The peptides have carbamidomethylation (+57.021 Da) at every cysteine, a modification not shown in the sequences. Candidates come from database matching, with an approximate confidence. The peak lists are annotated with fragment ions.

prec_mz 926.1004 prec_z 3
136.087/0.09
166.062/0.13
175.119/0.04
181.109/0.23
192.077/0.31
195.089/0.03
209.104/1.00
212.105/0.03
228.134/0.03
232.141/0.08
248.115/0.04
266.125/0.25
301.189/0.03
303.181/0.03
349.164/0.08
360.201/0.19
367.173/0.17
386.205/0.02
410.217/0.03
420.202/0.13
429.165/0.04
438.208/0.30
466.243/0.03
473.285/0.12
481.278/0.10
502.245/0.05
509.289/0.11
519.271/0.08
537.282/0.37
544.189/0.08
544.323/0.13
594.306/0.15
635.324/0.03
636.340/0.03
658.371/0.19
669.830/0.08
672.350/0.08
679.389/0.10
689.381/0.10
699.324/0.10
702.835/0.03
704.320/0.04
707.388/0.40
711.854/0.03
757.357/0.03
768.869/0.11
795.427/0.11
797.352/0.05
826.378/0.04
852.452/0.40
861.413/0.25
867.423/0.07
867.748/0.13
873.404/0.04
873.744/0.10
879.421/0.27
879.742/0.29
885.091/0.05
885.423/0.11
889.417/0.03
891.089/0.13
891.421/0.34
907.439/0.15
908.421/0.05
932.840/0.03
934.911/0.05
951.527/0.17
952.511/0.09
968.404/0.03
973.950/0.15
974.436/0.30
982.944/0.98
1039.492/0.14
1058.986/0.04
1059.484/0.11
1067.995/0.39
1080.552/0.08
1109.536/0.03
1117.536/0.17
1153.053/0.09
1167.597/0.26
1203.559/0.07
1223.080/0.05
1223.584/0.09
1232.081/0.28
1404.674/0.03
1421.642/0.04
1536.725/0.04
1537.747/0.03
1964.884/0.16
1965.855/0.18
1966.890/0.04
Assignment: no peptide assigned

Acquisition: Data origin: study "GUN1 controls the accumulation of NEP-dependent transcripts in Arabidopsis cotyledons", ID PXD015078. The sample derives from Arabidopsis thaliana. The digestion used trypsin. MS used: Q Exactive.